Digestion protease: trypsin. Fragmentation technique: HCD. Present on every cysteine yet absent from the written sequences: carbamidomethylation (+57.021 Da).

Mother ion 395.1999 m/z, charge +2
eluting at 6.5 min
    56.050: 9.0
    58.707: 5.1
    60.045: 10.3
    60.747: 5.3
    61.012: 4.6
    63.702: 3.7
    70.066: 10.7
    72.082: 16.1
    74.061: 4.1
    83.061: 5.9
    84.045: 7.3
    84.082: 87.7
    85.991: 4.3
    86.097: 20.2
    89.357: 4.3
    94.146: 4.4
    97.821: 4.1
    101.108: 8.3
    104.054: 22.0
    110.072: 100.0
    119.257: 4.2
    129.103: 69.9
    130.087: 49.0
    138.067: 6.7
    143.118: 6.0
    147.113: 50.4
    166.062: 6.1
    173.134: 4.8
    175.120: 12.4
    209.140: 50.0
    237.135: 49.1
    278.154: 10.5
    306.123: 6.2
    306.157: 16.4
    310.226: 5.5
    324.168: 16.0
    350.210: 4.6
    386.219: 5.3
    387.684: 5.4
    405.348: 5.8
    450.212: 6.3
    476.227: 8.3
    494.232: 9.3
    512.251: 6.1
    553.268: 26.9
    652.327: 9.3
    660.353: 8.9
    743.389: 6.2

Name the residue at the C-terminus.
K, that is, lysine.

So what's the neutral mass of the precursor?
It is 788.385 Da, since (m/z − 1.00728) × 2 gives that value.

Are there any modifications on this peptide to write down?
No, nothing to report.

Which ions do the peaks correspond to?
y1 at 147.113, y2 at 278.154, y5 at 553.268, y6 at 652.327, b2 at 237.135, b3 at 324.168, b5 at 512.251, y1-H2O at 129.103, y1-NH3 at 130.087, b3-H2O at 306.157, b5-H2O at 494.232, a2 at 209.140, imm(S) at 60.045, imm(V) at 72.082, imm(T) at 74.061, imm(K-NH3) at 84.082, imm(K) at 101.108, imm(M) at 104.054, imm(H) at 110.072

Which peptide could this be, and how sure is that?
HVSTSMK (99%)

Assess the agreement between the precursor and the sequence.
The calculated value is m/z 395.1998, and the resulting error is +0.2 ppm.

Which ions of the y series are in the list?
y1, y2, y5 and y6.

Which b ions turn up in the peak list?
b2, b3 and b5.

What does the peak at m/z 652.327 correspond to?
m/z 652.327 = y6; the last 6 residues (VSTSMK), charge 1+.